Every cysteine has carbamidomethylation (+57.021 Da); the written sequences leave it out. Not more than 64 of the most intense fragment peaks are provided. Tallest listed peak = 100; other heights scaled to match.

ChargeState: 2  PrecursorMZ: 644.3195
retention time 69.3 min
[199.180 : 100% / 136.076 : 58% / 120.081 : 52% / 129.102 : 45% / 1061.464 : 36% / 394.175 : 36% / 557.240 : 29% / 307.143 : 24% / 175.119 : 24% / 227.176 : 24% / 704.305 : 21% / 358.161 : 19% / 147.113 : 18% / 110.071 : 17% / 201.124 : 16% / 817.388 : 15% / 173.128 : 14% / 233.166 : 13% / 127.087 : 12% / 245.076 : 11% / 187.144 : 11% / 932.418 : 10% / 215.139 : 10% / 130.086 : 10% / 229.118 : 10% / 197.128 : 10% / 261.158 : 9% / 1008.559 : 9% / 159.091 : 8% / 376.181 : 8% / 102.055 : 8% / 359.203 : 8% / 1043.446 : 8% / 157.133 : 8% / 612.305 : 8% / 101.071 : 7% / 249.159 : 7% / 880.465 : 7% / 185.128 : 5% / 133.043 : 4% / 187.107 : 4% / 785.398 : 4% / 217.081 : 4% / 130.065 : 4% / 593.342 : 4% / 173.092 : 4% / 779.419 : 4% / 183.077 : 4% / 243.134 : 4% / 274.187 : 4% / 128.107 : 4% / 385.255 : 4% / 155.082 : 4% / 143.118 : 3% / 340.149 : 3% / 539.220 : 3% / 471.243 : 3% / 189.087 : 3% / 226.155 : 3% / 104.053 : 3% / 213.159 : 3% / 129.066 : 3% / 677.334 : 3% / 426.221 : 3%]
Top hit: LIEDIFYSCK
Match probability: 0.99
Modified residues: only the fixed ones
Elemental formula: C59H90N12O18S
Calculated monoisotopic mass: 1286.6217 Da
Mass error: +2.2 ppm
Intensity explained: 73%
Bonds covered: 8 of 9
From protein: RPN1 N-terminal domain-containing protein (DPMN_010339, A0A9D4S0V8)
Protein positions: 259-268
Neutral mass: 1286.624 Da
What each peak is: {"a2": 199.180, "immonium Y": 136.076, "immonium F": 120.081, "y1-H2O": 129.102, "y8": 1061.464, "y3": 394.175, "y4": 557.240, "y2": 307.143, "b2": 227.176, "y5": 704.305, "int IED": 358.161, "y1": 147.113, "int DI-CO": 201.124, "y6": 817.388, "int IF-CO": 233.166, "int ED": 245.076, "y7": 932.418, "int IE-CO": 215.139, "y1-NH3": 130.086, "int DI": 229.118, "int IF": 261.158, "immonium E": 102.055, "y8-H2O": 1043.446, "immonium C(cam)": 133.043, "int ED-CO": 217.081, "int IE": 243.134, "int IED-H2O": 340.149, "y4-H2O": 539.220, "b4": 471.243}

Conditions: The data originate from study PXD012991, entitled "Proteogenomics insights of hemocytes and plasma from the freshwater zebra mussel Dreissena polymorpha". Species sampled: Dreissena polymorpha. Enzyme used for proteolysis: trypsin. Acquisition was done on Q Exactive.